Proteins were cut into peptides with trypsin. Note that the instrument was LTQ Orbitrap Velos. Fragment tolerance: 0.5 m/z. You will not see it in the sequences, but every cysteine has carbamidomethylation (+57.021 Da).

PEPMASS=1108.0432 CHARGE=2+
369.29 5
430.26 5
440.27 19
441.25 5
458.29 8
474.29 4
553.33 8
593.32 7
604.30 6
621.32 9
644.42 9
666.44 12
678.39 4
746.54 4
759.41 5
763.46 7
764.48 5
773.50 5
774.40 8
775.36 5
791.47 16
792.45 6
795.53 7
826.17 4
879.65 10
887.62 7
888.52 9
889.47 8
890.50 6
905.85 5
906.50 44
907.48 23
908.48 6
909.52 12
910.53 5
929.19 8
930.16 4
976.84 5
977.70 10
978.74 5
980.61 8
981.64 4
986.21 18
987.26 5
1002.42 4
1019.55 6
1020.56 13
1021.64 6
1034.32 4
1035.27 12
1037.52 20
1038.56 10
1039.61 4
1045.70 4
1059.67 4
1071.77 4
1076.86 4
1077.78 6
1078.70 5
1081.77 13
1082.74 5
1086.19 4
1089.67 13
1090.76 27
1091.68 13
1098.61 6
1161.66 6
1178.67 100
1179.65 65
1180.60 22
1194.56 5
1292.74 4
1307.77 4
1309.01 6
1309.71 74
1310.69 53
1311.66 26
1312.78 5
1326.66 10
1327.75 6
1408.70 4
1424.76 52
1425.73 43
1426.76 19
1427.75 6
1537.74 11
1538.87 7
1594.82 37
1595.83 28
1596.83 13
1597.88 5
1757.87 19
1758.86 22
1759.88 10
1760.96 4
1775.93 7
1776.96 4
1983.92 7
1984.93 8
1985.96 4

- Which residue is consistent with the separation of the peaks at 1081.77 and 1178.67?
  The residue mass of proline (P) is 97.05, which matches the gap of 96.90.

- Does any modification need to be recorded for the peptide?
  The answer is no.

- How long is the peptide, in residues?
  Residues: 20.

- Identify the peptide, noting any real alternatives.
  1. FPNVYGIDMPTANELIAHGR	firm, 99%

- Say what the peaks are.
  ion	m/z
y3	369.29
a4	430.26
y4 or b4-H2O	440.27
b4	458.29
y5	553.33
a5	593.32
b5-NH3	604.30
b5	621.32
y6	666.44
b6	678.39
a7	763.46
b7-H2O	773.50
b7-NH3	774.40
b7-NH3 M+1	775.36
b7	791.47
b7 M+1	792.45
y7	795.53
y16(2+)	879.65
b8-H2O	888.52
b8	906.50
b8 M+1	907.48
y8	909.52
y8 M+1	910.53
y17(2+)	929.19
y9	980.61
y9 M+1	981.64
y18(2+)	986.21
b9-H2O	1019.55
b9-NH3	1020.56
b9-NH3 M+1	1021.64
b9	1037.52
b9 M+1	1038.56
y10	1081.77
y10 M+1	1082.74
y11-NH3	1161.66
y11	1178.67
y11 M+1	1179.65
y12-NH3	1292.74
y12	1309.71
y12 M+1	1310.69
y13	1424.76
y13 M+1	1425.73
y14	1537.74
y14 M+1	1538.87
y15	1594.82
y15 M+1	1595.83
y16	1757.87
b16	1775.93
b16 M+1	1776.96
b18	1983.92
b18 M+1	1984.93